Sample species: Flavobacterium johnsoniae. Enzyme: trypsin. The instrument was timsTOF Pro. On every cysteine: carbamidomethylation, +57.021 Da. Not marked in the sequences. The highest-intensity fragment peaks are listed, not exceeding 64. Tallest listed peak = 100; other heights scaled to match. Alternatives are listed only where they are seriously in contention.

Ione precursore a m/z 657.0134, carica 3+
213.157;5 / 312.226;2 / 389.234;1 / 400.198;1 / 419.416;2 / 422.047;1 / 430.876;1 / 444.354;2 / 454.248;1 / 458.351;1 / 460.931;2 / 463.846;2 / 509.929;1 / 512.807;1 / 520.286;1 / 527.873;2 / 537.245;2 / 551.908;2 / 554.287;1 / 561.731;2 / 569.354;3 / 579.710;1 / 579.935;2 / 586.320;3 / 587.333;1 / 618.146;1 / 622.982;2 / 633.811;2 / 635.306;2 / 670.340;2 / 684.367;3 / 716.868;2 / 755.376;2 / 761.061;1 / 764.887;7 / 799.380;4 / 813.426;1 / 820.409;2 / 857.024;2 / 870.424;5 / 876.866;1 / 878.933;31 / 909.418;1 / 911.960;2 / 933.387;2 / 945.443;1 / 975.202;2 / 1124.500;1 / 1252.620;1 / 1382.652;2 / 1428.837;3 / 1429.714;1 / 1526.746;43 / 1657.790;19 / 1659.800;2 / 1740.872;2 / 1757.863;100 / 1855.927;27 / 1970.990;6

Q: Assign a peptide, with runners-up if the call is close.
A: IVVMPKIDQFYDMIEK - 99%

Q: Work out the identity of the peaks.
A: 1526.746: y12, 878.933: y14^2+, 1855.927: y15, 1657.790: y13, 870.424: y14-17^2+, 213.157: b2, 586.320: b10^2+, 635.306: y5, 312.226: b3, 911.960: b15^2+, 755.376: y12-17^2+, 716.868: b12-17^2+, 537.245: y8^2+, 820.409: y13-18^2+, 945.443: y7, 1429.714: y11, 520.286: y4, 389.234: y3

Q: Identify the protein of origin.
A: Chemotaxis protein MotB (SAMN05444388_11065, A0A1M5SNU0), residues 255 to 270 (shared; other genes: 1).